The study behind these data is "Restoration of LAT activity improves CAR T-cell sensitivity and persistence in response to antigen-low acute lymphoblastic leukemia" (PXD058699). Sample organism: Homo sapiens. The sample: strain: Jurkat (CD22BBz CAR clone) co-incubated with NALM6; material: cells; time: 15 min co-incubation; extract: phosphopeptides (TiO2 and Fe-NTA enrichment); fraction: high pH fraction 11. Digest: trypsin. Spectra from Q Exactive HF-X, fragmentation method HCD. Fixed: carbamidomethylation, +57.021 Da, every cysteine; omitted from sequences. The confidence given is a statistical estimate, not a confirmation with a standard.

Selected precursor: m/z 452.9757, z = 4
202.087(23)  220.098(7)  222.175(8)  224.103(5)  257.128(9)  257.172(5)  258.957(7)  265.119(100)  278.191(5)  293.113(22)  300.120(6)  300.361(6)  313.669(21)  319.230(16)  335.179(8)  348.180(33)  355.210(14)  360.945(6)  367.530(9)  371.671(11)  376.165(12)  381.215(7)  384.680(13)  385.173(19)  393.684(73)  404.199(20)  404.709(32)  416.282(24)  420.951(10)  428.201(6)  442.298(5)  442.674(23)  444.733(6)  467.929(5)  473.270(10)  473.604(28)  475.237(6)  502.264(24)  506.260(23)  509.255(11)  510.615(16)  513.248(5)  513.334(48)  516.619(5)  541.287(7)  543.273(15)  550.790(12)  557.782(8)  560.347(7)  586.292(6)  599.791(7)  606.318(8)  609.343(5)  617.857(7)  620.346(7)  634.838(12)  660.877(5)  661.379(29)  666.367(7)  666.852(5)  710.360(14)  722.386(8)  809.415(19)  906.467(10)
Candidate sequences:
#1 YEPSDK(+4.03)DR(+6.02)QS(+79.97)PPPAK(+4.03) (0.99)
Mods: a SILAC label on K6, a heavy SILAC label on R8, phosphorylation on S10 and a SILAC label on K15; Molecular formula: C68[13C]6H108[2H]8N21O29P; Calculated mass: 1807.8689 Da; Matched intensity: 36%; Bond coverage: 9 of 14
Fragment assignments:
222.175 → y2
257.172 → y5(2+)
265.119 → a2
293.113 → b2
300.120 → int(PSD)
319.230 → y3
416.282 → y4
506.260 → y13(3+)
513.334 → y5
543.273 → y9(2+)
560.347 → y10-H3PO4(2+)
599.791 → b10-H3PO4(2+)
609.343 → y10(2+)
617.857 → y11-H3PO4(2+)
661.379 → y12-H3PO4(2+)
666.852 → y11(2+)
710.360 → y12(2+)